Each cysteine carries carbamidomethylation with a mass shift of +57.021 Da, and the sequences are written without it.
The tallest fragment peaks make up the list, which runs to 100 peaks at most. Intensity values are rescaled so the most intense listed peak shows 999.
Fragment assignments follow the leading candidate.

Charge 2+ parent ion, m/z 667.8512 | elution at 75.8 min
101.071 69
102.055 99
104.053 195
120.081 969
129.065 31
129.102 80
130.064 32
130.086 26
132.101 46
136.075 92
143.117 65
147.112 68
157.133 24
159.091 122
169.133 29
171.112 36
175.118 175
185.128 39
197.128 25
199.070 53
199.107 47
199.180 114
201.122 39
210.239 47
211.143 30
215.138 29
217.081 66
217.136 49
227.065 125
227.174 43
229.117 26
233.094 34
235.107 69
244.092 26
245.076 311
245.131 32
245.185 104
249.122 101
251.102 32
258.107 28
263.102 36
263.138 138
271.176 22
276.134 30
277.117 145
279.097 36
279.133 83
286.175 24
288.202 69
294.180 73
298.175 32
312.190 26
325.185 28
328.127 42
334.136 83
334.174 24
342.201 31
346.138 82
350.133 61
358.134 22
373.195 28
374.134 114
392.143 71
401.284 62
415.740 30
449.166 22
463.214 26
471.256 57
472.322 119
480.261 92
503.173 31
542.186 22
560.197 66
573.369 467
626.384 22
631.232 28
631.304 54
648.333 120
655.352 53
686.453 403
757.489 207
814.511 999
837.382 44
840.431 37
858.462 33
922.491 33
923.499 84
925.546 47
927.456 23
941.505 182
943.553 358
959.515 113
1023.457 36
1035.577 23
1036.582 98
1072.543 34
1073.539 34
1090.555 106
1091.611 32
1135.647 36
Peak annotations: 175.118 [y1]; 288.202 [y2]; 401.284 [y3]; 472.322 [y4]; 573.369 [y5]; 686.453 [y6]; 757.489 [y7]; 814.511 [y8]; 943.553 [y9]; 245.076 [b2]; 392.143 [b3]; 271.176 [y2-NH3]; 925.546 [y9-H2O]; 227.065 [b2-H2O]; 374.134 [b3-H2O]; 503.173 [b4-H2O]; 560.197 [b5-H2O]; 631.232 [b6-H2O]; 102.055 [a1]; 217.081 [a2]; 101.071 [internal GA-CO]; 129.065 [internal GA]; 157.133 [internal AI-CO]; 185.128 [internal AI]; 197.128 [internal IT-H2O]; 199.180 [internal LL-CO]; 215.138 [internal IT]; 227.174 [internal LL]; 235.107 [internal DF-CO]; 249.122 [internal FE-CO]; 258.107 [internal EGA]; 263.102 [internal DF]; 277.117 [internal FE]; 286.175 [internal AIT]; 334.136 [internal FEG]; 449.166 [internal DFEG]; 120.081 [immonium F]
Possible identities:
  EDFEGAITALLR	firm
Modified residues: none
Monoisotopic mass: 1333.6878 Da
Precursor error: +0.0 ppm
Intensity explained: 62%
Bonds covered: 10 of 11
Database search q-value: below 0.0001
Protein: procollagen-proline 4-dioxygenase (LOC116299395, A0A6P8IE07)
Protein positions: 129-140
Measured neutral mass: 1333.688 Da
Order not fixed by the main ion series: E1-D2

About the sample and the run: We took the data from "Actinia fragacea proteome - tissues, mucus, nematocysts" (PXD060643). The sample was sourced from Actinia fragacea. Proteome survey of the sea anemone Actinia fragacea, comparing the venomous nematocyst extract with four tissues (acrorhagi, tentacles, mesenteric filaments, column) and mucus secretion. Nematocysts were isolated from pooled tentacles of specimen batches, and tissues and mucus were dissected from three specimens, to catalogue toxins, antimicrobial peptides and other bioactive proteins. The sample: material: nematocysts; extract: SDT buffer protein extract, trypsin digest. Proteolysis was carried out with trypsin. The instrument used was Q Exactive HF.